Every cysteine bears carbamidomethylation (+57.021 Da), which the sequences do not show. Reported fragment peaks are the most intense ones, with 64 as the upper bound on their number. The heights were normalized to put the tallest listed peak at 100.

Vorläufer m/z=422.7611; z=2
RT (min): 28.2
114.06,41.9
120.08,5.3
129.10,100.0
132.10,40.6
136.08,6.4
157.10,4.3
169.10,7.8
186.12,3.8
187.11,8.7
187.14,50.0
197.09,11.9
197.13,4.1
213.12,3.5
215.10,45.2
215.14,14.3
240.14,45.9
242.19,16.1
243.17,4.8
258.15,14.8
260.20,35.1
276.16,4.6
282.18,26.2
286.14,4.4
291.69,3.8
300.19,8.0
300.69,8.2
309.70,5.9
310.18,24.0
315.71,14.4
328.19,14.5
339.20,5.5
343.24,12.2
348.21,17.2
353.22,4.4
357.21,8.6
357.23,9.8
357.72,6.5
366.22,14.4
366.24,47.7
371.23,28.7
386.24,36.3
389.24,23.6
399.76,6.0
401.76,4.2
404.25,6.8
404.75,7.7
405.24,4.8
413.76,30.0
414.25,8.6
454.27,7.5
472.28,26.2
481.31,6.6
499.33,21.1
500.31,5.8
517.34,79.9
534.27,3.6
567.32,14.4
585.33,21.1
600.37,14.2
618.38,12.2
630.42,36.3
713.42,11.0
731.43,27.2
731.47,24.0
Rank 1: [Acetyl]-ATLKEKL
P(correct): 0.99
Modified residues: acetylation on the N-terminus; Chemical formula: C38H69N9O12; Monoisotopic mass: 843.5066 Da; Mass error: +1.3 ppm; Share of listed intensity explained: 74%; Bonds covered: 6 of 6; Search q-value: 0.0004; Protein match: L-lactate dehydrogenase B chain (LDHB, P07195); Protein positions: 2-8
Peaks accounted for:
b1: 114.06
y1: 132.10
a2: 187.11
internal TL-CO: 187.14
b2-H2O: 197.09
internal TL-H2O: 197.13
b2: 215.10
internal TL: 215.14
internal KE-H2O: 240.14
y2-H2O: 242.19
y2-NH3: 243.17
internal KE: 258.15
y2: 260.20
a3: 300.19
b3-H2O: 310.18
y5++: 315.71
b3: 328.19
internal TLK: 343.24
b6-H2O++: 348.21
b6++: 357.21
y6-H2O++: 357.23
y6-NH3++: 357.72
y6++: 366.24
y3-H2O: 371.23
internal KEK: 386.24
y3: 389.24
precursor-H2O++: 413.76
precursor-NH3++: 414.25
internal TLKE: 472.28
y4-H2O: 499.33
y4-NH3: 500.31
y4: 517.34
b5-H2O: 567.32
b5: 585.33
y5: 630.42
b6: 713.42
y6: 731.47

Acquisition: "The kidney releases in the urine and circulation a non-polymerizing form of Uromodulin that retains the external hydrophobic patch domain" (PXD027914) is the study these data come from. Material from Homo sapiens was analysed. The sample: method: Orbitrap Fusion Lumos, chymotrypsin digest, EThcD. The proteins had been digested by chymotrypsin. Note that fragmentation was by HCD.